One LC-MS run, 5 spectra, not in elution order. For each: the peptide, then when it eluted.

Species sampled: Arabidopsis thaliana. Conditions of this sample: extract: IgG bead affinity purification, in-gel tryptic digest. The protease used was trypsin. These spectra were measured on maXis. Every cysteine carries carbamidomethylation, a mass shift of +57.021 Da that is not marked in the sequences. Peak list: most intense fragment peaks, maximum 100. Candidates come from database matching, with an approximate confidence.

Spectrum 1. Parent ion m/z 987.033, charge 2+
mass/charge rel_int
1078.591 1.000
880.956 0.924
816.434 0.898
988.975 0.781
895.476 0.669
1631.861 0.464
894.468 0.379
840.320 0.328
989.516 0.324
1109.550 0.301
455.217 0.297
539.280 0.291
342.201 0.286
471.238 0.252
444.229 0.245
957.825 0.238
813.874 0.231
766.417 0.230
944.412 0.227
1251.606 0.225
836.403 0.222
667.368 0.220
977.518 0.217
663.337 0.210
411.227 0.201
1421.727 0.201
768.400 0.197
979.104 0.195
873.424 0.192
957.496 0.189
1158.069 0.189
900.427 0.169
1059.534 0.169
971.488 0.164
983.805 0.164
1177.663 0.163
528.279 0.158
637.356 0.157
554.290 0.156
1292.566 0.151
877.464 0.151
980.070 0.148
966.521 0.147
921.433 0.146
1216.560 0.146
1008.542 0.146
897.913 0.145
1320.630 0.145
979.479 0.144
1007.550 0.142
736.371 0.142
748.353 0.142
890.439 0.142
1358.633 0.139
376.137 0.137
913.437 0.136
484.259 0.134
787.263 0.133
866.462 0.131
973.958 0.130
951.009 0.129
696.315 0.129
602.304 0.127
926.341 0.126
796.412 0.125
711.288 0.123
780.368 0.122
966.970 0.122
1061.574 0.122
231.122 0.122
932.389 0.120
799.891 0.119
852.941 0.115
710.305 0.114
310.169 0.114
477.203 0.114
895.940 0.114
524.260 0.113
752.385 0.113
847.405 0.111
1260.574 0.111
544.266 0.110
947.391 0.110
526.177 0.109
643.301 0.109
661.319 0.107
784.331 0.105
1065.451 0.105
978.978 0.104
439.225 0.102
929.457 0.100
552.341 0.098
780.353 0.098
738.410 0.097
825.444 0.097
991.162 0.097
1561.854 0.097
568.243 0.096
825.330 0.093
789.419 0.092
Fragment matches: 342.201 (b3) | 411.227 (y3) | 455.217 (int. EPID) | 539.280 (y4) | 552.341 (b5) | 667.368 (b6) | 766.417 (y6) | 796.412 (b7) | 816.434 (y14²⁺) | 877.464 (b8-H2O) | 880.956 (y15²⁺) | 894.468 (y7) | 895.476 (b8) | 966.521 (b9) | 1007.550 (y8) | 1061.574 (b10-H2O) | 1078.591 (y9) | 1177.663 (y10) | 1421.727 (y12) | 1631.861 (y14)
Peptide call: LVEPIDEVAIQNLQTYK, confident, 99%
Eluted at 57.1 min

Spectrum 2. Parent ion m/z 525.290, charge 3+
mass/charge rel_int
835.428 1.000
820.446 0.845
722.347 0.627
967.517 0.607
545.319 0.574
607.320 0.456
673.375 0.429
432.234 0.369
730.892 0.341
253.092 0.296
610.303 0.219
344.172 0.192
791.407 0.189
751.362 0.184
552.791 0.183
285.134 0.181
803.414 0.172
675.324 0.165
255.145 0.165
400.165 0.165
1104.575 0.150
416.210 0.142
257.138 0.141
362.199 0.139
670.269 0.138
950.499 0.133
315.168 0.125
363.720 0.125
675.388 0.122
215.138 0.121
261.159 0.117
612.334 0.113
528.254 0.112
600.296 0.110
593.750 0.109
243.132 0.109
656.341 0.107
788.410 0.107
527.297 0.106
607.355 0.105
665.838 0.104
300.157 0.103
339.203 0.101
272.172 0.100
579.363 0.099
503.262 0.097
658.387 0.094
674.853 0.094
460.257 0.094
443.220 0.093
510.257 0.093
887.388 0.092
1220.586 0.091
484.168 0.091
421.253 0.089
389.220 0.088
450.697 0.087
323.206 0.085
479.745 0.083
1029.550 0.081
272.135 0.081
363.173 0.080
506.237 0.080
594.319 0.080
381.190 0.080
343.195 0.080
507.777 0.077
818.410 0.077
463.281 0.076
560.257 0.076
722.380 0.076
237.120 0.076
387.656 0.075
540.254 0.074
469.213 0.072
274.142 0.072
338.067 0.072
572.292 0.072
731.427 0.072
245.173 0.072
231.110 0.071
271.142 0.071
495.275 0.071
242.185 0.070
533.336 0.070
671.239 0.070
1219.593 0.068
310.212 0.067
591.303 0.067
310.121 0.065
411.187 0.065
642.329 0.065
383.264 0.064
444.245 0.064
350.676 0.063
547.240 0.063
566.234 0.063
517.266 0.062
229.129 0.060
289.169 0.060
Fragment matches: 344.172 (y2-NH3) | 381.190 (int. KDH) | 389.220 (int. FQL) | 432.234 (y3) | 460.257 (int. FQLA) | 528.254 (int. KDHF) | 545.319 (y4) | 552.791 (y8²⁺) | 560.257 (int. HFFQ) | 579.363 (a5) | 607.355 (b5) | 610.303 (y9²⁺) | 665.838 (y10-NH3²⁺) | 673.375 (y5) | 722.380 (y11-NH3²⁺) | 730.892 (y11²⁺) | 803.414 (y6-NH3) | 820.446 (y6) | 967.517 (y7) | 1029.550 (b8) | 1104.575 (y8) | 1219.593 (y9) | 1220.586 (y9 isotope)
Peptide call: ILKDHFFQLAWR, fairly confident, 90%
Eluted at 44.7 min

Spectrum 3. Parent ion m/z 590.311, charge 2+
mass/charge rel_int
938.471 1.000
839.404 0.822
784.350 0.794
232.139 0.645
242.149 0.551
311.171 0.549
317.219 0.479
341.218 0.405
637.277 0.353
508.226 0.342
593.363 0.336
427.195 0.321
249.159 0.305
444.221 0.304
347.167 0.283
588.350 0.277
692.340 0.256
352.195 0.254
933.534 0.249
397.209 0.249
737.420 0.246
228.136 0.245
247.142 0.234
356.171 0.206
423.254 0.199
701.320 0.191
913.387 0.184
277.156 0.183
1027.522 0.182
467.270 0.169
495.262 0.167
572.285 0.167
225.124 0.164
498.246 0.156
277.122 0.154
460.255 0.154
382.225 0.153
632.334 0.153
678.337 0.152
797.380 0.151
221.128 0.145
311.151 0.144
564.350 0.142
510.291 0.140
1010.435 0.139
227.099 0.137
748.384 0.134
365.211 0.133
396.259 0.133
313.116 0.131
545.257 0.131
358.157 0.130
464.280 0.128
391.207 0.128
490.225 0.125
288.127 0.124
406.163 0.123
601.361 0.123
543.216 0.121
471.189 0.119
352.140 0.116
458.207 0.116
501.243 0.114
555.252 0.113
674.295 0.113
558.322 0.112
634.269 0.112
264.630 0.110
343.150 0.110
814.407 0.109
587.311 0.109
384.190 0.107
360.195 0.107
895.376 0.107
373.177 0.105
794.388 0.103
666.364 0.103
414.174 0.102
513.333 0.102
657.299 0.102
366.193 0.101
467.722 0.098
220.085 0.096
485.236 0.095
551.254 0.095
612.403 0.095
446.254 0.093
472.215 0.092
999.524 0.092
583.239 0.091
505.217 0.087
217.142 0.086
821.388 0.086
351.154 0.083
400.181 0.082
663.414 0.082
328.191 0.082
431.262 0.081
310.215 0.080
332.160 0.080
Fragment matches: 225.124 (b2-NH3) | 232.139 (y2) | 242.149 (b2) | 341.218 (b3) | 347.167 (y3) | 427.195 (y4-NH3) | 444.221 (y4) | 495.262 (int. VFFT) | 692.340 (y6) | 821.388 (y7-H2O) | 839.404 (y7) | 938.471 (y8)
Peptide call: LQVFFTPN[Deamidated]GR, confident, 99%
Eluted at 50.0 min

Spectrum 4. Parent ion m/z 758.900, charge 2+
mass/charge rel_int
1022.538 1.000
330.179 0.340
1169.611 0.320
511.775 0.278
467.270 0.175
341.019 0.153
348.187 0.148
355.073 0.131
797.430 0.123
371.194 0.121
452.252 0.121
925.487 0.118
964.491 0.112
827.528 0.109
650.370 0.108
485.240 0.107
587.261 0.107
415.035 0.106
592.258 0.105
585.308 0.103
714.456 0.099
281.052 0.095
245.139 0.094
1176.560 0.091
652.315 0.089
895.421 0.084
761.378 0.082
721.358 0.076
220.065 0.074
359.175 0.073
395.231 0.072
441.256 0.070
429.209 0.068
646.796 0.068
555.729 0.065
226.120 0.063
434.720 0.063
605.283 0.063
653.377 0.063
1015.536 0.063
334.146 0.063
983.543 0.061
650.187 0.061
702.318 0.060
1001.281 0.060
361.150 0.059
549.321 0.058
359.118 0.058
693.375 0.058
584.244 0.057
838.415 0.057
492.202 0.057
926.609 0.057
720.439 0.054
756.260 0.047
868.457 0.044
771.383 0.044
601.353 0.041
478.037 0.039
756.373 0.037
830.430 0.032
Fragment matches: 330.179 (b3-H2O) | 348.187 (b3) | 511.775 (y8²⁺) | 549.321 (y4) | 585.308 (y9²⁺) | 650.370 (y5) | 797.430 (y6) | 925.487 (y7) | 1022.538 (y8) | 1169.611 (y9)
Peptide call: FSLFPQFTFNLR, confident, 99%
Eluted at 71.8 min

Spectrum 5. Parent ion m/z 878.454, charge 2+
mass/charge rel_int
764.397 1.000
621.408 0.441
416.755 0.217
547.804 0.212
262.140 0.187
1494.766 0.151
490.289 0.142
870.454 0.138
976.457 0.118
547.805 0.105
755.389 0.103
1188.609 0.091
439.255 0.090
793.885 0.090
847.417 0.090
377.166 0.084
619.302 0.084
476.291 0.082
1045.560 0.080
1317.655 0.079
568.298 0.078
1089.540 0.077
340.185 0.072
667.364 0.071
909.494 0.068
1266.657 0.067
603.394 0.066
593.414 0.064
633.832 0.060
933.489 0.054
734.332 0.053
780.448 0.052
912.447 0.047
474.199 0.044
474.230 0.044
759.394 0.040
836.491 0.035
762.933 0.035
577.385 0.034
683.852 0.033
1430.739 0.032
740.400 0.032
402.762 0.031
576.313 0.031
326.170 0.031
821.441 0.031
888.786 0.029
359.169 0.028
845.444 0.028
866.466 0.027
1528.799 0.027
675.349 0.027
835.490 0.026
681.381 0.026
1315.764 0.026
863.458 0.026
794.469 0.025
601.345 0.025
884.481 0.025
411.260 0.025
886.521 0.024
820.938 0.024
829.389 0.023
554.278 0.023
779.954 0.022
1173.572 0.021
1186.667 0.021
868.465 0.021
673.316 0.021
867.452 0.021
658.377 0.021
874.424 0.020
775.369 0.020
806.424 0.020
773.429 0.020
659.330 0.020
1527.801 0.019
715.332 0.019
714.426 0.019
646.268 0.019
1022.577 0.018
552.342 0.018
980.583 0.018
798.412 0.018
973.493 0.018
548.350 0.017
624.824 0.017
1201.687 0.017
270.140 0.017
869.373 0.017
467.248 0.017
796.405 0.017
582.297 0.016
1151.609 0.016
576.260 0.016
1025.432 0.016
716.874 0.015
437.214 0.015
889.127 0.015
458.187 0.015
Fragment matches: 262.140 (y2) | 326.170 (b3) | 340.185 (int. PIE) | 377.166 (y3) | 411.260 (a4) | 439.255 (b4) | 552.342 (int. PIEVL) | 568.298 (b5) | 619.302 (y5) | 659.330 (y11²⁺) | 667.364 (b6) | 681.381 (int. PIEVLE) | 734.332 (y6) | 755.389 (y13-H2O²⁺) | 764.397 (y13²⁺) | 780.448 (b7) | 820.938 (y14²⁺) | 821.441 (y14²⁺ isotope) | 847.417 (y7) | 909.494 (b8) | 976.457 (y8) | 1022.577 (b9) | 1089.540 (y9) | 1188.609 (y10) | 1317.655 (y11) | 1430.739 (y12) | 1494.766 (b13) | 1527.801 (y13) | 1528.799 (y13 isotope)
Peptide call: DIPIEVLELDNKN[Deamidated]DK, confident, 98%
Eluted at 57.0 min